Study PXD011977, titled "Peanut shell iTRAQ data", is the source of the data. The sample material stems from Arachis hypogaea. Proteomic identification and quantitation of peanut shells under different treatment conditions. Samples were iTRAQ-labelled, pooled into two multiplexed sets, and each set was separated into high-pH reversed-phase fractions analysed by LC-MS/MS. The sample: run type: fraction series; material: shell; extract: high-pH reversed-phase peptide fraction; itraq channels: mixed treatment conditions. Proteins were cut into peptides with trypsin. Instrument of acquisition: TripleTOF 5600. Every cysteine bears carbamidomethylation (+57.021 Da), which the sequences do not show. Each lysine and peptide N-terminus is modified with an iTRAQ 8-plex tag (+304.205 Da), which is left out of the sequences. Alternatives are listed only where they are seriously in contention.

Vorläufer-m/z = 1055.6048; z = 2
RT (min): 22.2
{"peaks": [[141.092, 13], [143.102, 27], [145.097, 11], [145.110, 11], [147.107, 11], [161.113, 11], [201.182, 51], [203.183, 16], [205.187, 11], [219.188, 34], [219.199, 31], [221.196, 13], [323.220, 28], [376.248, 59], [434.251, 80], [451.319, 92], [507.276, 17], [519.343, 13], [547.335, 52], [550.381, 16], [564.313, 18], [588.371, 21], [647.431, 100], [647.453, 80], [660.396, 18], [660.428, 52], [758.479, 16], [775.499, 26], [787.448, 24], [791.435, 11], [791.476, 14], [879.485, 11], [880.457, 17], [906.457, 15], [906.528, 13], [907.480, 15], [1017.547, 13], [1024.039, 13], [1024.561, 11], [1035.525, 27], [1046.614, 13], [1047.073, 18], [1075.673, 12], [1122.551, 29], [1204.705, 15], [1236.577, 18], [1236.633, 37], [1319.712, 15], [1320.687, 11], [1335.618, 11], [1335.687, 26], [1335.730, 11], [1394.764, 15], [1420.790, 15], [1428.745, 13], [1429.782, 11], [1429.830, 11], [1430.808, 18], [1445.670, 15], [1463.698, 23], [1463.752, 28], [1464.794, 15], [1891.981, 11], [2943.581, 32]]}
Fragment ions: 451.319: y(1); 550.381: y(2); 647.431: y(3); 775.499: y(4); 1204.705: y(8); 1319.712: y(9); 434.251: b(1); 547.335: b(2); 660.428: b(3); 791.476: b(4); 1035.525: b(6); 1122.551: b(7); 1236.633: b(8); 1335.687: b(9); 1463.752: b(10); 758.479: y(4)-NH3; 519.343: a(2); 1047.073: parent-NH3(2+)
Best match: EILMDESNVQPVK
Confidence: very high, 99%
Modifications: only the fixed ones | Calculated monoisotopic mass: 2109.1601 Da | Matched intensity: 43% | Bonds covered: 12 of 12 | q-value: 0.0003 | Precursor neutral mass: 2109.195 Da